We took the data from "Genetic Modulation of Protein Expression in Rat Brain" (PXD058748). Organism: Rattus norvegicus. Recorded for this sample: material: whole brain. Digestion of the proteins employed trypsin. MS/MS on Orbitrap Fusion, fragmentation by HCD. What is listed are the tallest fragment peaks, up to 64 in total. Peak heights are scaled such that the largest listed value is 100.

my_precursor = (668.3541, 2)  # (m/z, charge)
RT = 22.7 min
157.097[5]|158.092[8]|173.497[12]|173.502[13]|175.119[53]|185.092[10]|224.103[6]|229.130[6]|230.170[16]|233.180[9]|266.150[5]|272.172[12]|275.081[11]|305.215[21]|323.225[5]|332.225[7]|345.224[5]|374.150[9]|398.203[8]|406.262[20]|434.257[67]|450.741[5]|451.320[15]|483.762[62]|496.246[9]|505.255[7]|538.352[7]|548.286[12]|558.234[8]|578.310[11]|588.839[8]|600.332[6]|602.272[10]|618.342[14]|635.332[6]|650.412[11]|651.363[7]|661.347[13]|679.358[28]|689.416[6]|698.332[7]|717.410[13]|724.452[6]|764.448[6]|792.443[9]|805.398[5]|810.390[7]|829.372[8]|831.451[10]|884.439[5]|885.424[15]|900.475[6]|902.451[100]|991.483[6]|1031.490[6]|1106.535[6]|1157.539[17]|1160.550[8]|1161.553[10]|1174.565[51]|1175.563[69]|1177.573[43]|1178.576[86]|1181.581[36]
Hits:
- [TMTpro]-EPSVNC[Carbamidomethyl]VAR (0.99)
Modified residues: a TMTpro tag on the N-terminus and carbamidomethylation on C6
Elemental formula: C49[13C]7H95N15[15N]2O18S
Mass error: -0.1 ppm
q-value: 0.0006
Observed mass: 1334.694 Da
Order not shown by the fragments: V7-A8
Peak annotations: 158.092 y1-NH3; 175.119 y1; 229.130 y2-NH3; 305.215 tag ion; 345.224 y3; 374.150 int(VNC[Carbamidomethyl]); 398.203 int(PSVN); 406.262 a1; 434.257 b1; 505.255 y4; 558.234 int(PSVNC[Carbamidomethyl]); 600.332 b3-H2O; 602.272 y5-NH3; 618.342 b3; 689.416 a4; 717.410 b4; 805.398 y7; 831.451 b5; 884.439 y8-H2O; 885.424 y8-NH3; 902.451 y8; 991.483 b6